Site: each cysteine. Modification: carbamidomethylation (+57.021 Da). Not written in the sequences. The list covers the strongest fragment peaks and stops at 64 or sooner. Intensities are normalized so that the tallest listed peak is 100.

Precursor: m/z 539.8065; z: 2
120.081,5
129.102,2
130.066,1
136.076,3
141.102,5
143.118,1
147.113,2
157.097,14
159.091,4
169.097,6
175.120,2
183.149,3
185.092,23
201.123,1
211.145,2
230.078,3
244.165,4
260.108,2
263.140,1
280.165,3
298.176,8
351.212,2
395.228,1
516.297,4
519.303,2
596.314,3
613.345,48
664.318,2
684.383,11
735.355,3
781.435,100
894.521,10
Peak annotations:
m/z 120.081: imm F
m/z 141.102: int PA-CO
m/z 157.097: a2
m/z 169.097: int PA
m/z 183.149: int PL-CO
m/z 185.092: b2
m/z 211.145: int PL
m/z 263.140: y2
m/z 280.165: b3-H2O
m/z 298.176: b3
m/z 351.212: int PPR
m/z 395.228: b4
m/z 516.297: y4
m/z 519.303: int PAPPR
m/z 596.314: y5-NH3
m/z 613.345: y5
m/z 684.383: y6
m/z 781.435: y7
m/z 894.521: y8
Peptide matches: {"SPLPAPPRPF": "99%"}
Chemical formula: C52H79N13O12 | Calculated monoisotopic mass: 1077.5971 Da | Bond coverage: 6 of 9 | Protein match: Isoform 2 of Synaptopodin (SYNPO, Q8N3V7-2) | Stretches of unproven order: S1-P2, P7-R8, P9-F10

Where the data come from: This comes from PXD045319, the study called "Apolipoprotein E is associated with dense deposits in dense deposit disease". Source species: Homo sapiens. The sample: material: laser-microdissected glomeruli (FFPE kidney biopsy). The protein sample was treated with trypsin for digestion.